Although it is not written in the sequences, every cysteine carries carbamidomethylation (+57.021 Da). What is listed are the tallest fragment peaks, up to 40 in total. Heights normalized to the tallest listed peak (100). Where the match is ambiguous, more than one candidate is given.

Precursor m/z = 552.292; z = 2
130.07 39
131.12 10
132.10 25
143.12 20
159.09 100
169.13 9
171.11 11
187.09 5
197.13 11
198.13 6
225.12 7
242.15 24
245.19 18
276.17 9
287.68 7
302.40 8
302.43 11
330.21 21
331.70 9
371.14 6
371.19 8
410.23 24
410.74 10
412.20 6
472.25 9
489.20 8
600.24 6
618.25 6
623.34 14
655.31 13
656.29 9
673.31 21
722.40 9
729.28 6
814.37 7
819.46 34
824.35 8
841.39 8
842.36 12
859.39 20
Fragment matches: y1 +L 132.10, y2 +L 245.19, b2 +LQ 242.15, b3 +E 371.19, b6 +TSN 673.31, b7 +W 859.39, b2-NH3 225.12, b6-H2O 655.31, b6-NH3 656.29, b7-H2O 841.39, b7-NH3 842.36, int. TSNW 489.20, imm. W 159.09
Peptide matches:
1. LQETSNWLL (very strong, 99%)
Modifications: none; Elemental formula: C50H78N12O16; Intensity explained: 46%; Cleavages seen: 5 of 8; Residues the ladder does not order: L1-Q2, T4-N6

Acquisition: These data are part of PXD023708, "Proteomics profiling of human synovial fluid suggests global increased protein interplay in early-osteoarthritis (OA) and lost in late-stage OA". Source organism: Homo sapiens. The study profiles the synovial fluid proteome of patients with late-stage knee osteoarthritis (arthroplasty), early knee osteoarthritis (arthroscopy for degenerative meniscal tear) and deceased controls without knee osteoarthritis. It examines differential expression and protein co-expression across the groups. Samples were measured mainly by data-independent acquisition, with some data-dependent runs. The sample: material: synovial fluid; clinical group: knee osteoarthritis. The proteins were cleaved with trypsin. Spectra from Q Exactive HF-X, fragmentation method HCD.